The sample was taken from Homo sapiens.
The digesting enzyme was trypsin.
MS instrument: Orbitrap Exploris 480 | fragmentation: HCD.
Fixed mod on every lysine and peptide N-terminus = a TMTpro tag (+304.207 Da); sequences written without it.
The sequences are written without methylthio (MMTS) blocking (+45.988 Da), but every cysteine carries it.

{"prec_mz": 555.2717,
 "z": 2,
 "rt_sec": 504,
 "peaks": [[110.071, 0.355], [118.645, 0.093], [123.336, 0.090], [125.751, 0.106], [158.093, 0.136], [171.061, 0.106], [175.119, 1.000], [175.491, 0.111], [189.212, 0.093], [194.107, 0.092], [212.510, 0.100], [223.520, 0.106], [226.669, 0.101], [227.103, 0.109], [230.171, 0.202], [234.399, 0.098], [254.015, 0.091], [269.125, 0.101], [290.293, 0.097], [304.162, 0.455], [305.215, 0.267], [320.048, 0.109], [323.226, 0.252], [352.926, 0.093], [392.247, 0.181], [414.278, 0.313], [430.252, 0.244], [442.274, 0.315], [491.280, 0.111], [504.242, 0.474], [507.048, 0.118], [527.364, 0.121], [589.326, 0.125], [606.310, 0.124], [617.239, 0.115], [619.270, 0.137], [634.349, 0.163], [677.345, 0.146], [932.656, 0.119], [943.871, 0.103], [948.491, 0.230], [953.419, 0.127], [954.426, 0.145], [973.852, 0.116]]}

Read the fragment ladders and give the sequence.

The neutral mass calculated from the precursor m/z 555.2717 and charge 2+ is 1108.529 Da.

In the y series, reading runs from the C-terminus and begins at water plus a proton (19.018):
y1 175.119: +156.101 = R
y2 304.162: +129.043 = E
y4 504.242: +200.080 = a gap, perhaps A + E
y5 619.270: +115.028 = D
Final y -> MH+: 490.27 = a gap, perhaps A + D, or E + G, after taking off the terminal +304.21

b series read N-terminus first; origin at a proton (1.007):
b? 491.280: +490.273 = a gap, perhaps W, or A + D, or E + G, after taking off the terminal +304.21
b? 606.310: +115.030 = D
b? 677.345: +71.035 = A
Taking water and the last b ion from MH+ leaves 414.18 = an unresolved gap

Between the cleavages of b 677.345 and y 304.162, by the precursor mass: 129.04 = E

That gives {490.273}DAEER; these steps do not settle the rest.

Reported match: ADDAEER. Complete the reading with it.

490.273: [+304.2071]-AD, 490.271 by calculation
Whole peptide: calculated 1108.532 Da, measured 1108.529.

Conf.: confident
Assignments:
- y1-NH3, 158.09
- y1, 175.12
- y2, 304.16
- intact tag, 305.22
- b2, 491.28
- y4, 504.24
- b3, 606.31
- y5, 619.27
- b4, 677.35